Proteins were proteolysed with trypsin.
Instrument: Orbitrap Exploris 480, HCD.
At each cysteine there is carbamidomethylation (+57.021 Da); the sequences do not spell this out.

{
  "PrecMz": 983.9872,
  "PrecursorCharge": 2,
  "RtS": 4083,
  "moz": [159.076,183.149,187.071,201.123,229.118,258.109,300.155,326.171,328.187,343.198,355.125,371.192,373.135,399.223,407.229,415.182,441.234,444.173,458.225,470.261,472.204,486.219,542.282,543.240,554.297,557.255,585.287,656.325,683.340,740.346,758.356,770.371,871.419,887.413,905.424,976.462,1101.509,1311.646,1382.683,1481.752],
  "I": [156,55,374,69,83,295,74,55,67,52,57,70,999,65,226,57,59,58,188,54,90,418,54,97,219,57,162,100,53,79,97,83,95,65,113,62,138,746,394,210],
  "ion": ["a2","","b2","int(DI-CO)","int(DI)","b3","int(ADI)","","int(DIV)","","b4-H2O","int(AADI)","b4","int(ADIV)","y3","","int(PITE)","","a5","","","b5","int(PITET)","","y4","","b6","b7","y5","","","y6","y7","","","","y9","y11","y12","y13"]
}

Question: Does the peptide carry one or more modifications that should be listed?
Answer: No.

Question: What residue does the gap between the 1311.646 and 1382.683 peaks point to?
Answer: The two peaks differ by 71.037; this matches alanine (A), residue mass 71.037.

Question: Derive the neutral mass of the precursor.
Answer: The expression (m/z − 1.00728) × 2 evaluates to 1965.960 Da.

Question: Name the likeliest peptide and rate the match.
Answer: DAADIVAPITETSEFPYK - 99%